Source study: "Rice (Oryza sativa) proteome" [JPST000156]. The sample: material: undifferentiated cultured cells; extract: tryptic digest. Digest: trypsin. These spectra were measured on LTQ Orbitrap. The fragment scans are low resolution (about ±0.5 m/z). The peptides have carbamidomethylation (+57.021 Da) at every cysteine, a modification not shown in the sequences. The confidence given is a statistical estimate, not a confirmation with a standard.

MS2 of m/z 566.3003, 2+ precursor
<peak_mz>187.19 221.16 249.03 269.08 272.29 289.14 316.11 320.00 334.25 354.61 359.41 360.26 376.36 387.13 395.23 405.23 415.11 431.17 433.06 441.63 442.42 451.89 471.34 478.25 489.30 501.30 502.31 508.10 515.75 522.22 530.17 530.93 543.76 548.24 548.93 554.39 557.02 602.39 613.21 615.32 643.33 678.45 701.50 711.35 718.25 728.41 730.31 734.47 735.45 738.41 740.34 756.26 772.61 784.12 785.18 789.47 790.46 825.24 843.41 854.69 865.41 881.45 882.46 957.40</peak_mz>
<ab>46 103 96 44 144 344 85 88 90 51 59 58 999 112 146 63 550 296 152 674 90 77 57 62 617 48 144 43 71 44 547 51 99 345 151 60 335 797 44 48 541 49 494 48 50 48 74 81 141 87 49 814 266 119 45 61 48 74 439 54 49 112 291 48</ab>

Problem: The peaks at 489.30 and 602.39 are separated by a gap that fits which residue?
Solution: The match is leucine or isoleucine (L/I): gap 113.09, residue mass 113.08.

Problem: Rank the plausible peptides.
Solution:
* AGCAAVLLSNR, 99%

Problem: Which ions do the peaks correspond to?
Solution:
mz,ion
289.14,y2 or b3
376.36,y3
431.17,b5
471.34,y4-H2O
489.30,y4
502.31,y9²⁺ or a6
530.17,b6
557.02,parent-H2O²⁺
602.39,y5
615.32,a7
643.33,b7
701.50,y6
728.41,a8
738.41,b8-H2O
772.61,y7
843.41,b9 or y8
957.40,b10

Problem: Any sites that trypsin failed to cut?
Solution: No site was missed.

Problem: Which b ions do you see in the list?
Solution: b5, b6, b7 and b10.

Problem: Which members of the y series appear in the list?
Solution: y3, y4, y5, y6 and y7.